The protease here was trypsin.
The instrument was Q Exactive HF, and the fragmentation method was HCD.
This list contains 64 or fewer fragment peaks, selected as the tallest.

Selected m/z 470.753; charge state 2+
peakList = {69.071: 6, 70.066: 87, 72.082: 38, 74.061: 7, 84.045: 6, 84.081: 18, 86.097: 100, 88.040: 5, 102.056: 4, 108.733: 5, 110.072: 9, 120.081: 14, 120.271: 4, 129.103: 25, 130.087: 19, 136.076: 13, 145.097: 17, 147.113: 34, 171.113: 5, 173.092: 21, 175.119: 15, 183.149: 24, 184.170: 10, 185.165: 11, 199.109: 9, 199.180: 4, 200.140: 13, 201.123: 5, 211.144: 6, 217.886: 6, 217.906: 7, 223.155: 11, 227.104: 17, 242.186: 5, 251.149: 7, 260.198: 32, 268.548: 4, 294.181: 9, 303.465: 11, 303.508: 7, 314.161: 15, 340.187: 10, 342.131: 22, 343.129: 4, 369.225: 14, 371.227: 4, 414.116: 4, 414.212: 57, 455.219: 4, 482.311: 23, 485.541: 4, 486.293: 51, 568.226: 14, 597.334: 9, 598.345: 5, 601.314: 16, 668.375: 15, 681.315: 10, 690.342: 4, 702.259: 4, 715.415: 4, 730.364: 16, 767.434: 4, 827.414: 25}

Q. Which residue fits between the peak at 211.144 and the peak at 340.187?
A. A difference of 129.043 is observed; it matches glutamate (E), residue mass 129.043.

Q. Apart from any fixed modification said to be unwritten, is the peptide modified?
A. None.

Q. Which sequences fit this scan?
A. IPEDPELK, 0.99

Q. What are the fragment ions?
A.
m/z 70.07: imm P
m/z 84.05: imm E-H2O
m/z 84.08: imm K-NH3
m/z 86.10: imm L/I
m/z 88.04: imm D
m/z 102.06: imm E
m/z 129.10: y1-H2O
m/z 130.09: y1-NH3
m/z 147.11: y1
m/z 183.15: a2
m/z 199.11: internal PE-CO
m/z 211.14: b2
m/z 227.10: internal PE
m/z 242.19: y2-H2O
m/z 260.20: y2
m/z 340.19: b3
m/z 342.13: internal PED
m/z 371.23: y3-H2O
m/z 414.21: y7++
m/z 455.22: b4
m/z 486.29: y4
m/z 568.23: internal PEDPE
m/z 681.32: b6
m/z 730.36: y6
m/z 827.41: y7

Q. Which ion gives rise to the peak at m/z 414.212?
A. m/z 414.212 is y7++: the last 7 residues (PEDPELK), charge 2+.

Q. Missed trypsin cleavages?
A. Missed sites: 0.

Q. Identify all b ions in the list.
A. b2, b3, b4 and b6.

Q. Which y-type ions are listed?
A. y1, y2, y4, y6 and y7.